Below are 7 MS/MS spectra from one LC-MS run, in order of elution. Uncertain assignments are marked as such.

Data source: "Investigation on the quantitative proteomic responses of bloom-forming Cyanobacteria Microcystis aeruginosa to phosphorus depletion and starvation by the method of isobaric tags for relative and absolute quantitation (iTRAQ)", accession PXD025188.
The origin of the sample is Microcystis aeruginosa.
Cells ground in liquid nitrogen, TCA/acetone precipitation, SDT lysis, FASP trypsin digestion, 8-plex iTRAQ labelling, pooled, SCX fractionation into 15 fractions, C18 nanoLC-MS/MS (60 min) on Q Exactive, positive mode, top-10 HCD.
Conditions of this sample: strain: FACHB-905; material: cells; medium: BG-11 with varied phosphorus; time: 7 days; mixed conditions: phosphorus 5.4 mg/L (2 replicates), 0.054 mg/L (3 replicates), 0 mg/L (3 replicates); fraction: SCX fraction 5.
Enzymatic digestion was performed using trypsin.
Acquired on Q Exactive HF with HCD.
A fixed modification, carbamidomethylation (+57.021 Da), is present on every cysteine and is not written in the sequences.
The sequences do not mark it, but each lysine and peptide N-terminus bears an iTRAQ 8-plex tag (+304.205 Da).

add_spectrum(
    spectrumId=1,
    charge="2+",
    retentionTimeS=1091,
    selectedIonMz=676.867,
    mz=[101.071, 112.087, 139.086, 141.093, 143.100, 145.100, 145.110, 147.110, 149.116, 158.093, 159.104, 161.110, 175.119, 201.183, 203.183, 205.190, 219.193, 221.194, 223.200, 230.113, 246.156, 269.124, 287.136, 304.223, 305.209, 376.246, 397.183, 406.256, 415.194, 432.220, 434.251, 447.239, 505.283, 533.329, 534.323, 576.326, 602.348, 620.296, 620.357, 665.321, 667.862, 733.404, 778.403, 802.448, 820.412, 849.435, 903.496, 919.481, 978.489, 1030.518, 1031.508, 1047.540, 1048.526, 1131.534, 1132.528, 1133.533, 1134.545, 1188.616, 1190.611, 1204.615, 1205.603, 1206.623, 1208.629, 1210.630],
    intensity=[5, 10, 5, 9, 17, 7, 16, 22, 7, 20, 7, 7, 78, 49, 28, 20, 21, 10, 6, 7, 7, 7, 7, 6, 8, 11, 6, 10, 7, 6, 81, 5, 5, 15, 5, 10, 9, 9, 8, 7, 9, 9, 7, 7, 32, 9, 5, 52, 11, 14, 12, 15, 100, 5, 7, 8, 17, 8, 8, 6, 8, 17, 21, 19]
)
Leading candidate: EVSLSTQER (prob. 85%)
Annotated peaks: 175.119 y1, 432.220 y3, 620.296 y5, 820.412 y7, 919.481 y8, 434.251 b1, 533.329 b2, 620.357 b3, 158.093 y1-17, 287.136 y2-17, 415.194 y3-17, 602.348 b3-18, 802.448 b5-18, 903.496 b6-18, 406.256 a1, 667.862 precursor-18^2, 101.071 imm Q, 112.087 imm R-17

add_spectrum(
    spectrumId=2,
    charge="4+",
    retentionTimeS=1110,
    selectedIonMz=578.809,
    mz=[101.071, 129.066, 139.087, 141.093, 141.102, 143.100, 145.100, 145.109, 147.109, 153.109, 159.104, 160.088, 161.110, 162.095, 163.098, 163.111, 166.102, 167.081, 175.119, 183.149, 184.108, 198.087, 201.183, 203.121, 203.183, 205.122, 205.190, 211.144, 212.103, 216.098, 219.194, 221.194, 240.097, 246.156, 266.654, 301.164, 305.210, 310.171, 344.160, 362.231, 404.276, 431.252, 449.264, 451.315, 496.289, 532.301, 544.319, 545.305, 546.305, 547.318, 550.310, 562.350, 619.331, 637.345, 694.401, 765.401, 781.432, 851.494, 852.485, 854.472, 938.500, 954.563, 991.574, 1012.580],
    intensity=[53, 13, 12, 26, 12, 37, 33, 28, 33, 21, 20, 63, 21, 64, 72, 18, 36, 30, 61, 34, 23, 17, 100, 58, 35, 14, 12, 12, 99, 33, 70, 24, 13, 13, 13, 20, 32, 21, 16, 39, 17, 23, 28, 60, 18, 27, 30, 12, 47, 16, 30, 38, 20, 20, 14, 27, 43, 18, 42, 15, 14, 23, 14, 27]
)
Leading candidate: no confident match

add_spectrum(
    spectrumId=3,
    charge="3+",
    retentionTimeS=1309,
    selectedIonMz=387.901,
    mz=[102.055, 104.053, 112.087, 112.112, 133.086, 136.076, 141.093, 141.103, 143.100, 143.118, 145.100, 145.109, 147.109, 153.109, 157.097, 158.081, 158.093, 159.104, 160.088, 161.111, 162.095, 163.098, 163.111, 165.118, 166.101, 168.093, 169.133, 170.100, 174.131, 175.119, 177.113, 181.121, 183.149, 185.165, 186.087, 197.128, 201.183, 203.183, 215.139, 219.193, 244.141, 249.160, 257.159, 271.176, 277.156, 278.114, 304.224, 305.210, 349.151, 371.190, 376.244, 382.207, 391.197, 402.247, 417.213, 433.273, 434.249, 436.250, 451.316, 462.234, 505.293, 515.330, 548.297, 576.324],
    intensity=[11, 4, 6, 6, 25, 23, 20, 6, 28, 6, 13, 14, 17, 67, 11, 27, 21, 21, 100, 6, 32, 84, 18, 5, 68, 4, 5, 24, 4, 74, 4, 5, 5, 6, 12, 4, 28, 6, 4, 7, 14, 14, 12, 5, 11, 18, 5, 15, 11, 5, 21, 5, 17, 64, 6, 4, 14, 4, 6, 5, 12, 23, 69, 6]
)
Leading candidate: AGDVIGAVR (prob. 85%)
Annotated peaks: 175.119 y1, 402.247 y4, 515.330 y5, 376.244 b1, 433.273 b2, 548.297 b3, 158.093 y1-17, 257.159 y2-17, 112.087 imm R-17, 305.210 intact tag

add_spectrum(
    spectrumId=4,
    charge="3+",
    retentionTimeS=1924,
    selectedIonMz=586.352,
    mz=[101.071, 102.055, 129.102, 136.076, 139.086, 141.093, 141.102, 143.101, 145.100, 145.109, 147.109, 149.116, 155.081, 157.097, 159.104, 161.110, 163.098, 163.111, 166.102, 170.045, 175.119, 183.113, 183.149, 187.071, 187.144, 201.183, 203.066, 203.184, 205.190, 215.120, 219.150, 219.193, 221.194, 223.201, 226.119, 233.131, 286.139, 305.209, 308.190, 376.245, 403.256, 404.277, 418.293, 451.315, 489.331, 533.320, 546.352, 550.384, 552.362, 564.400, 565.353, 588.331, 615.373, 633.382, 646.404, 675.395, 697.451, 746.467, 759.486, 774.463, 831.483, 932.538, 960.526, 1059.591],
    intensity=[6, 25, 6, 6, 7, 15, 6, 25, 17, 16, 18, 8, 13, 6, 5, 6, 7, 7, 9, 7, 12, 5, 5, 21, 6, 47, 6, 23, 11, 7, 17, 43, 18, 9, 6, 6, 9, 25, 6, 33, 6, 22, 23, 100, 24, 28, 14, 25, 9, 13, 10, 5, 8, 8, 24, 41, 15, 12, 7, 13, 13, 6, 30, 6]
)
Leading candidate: no peptide assigned

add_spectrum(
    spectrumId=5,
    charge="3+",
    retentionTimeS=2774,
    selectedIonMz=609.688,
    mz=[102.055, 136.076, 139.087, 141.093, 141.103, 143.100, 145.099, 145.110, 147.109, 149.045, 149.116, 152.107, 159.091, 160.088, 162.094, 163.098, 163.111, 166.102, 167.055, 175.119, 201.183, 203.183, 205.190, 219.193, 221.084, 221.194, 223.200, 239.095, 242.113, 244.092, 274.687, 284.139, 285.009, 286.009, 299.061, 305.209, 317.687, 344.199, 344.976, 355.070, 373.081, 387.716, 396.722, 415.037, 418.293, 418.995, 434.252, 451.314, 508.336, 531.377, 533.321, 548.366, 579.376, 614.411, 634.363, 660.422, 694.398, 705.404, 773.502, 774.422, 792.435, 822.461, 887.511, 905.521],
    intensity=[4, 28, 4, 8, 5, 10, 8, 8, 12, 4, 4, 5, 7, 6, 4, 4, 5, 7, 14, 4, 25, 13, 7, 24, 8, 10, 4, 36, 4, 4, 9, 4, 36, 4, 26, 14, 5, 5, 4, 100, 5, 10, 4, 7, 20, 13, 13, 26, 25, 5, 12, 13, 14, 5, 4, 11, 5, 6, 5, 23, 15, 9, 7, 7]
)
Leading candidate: no peptide assigned

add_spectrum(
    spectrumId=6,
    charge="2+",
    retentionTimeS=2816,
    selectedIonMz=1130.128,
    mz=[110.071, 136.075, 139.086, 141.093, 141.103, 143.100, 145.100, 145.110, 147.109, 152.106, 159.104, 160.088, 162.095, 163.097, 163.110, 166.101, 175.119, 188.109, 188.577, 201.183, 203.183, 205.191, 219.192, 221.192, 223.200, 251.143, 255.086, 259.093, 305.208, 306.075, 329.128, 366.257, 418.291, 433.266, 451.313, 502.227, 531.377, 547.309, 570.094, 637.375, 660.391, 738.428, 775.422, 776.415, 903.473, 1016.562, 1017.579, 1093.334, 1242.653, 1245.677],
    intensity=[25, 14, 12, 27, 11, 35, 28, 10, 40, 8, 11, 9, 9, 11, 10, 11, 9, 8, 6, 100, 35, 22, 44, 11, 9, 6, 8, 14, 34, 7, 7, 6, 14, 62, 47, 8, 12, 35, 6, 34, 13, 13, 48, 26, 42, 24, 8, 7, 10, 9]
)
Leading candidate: no confident match

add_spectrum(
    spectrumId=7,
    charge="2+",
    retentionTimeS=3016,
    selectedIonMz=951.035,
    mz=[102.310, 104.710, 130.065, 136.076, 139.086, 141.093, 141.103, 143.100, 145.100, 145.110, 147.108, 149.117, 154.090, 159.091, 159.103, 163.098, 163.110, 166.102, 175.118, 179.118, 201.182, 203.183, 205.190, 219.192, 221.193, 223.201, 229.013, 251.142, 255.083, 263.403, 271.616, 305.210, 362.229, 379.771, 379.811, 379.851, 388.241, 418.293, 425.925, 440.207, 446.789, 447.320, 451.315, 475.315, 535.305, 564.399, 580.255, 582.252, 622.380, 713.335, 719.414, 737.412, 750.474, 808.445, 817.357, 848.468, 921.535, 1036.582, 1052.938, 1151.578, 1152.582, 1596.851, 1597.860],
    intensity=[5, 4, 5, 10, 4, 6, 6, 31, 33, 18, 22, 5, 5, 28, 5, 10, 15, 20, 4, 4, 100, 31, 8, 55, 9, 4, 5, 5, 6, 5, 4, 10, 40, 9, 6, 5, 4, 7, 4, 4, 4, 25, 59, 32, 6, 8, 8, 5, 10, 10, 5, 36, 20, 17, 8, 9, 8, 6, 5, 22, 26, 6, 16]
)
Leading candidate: GLFDALDDWLK (prob. 99%)
Annotated peaks: 451.315 y1, 564.399 y2, 750.474 y3, 362.229 b1, 475.315 b2, 622.380 b3, 737.412 b4, 808.445 b5, 921.535 b6, 1151.578 b8, 848.468 y4-17, 447.320 a2, 159.091 imm W, 305.210 intact tag, 1152.582 b8 13C